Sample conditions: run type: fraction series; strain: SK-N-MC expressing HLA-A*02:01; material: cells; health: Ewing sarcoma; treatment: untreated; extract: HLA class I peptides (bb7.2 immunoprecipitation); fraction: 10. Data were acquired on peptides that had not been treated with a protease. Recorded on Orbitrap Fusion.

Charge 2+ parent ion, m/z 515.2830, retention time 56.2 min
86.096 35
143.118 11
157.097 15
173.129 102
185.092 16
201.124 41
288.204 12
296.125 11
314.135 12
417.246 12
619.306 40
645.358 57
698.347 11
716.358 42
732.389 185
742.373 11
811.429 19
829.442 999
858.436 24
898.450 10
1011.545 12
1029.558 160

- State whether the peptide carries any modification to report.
  Modifications to report: none.

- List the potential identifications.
  SLPSEVERL
Assignment confidence: very high, 99%

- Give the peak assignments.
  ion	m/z
immonium L/I	86.096
PS-CO internal	157.097
a2	173.129
PS internal	185.092
b2	201.124
y2	288.204
PSE-H2O internal	296.125
PSE internal	314.135
y3	417.246
y5	645.358
PSEVER internal	698.347
y6	732.389
y7-H2O	811.429
y7	829.442
prec	1029.558

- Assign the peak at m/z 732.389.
  Peak m/z 732.389 -> y6: the last 6 residues (SEVERL), charge 1+.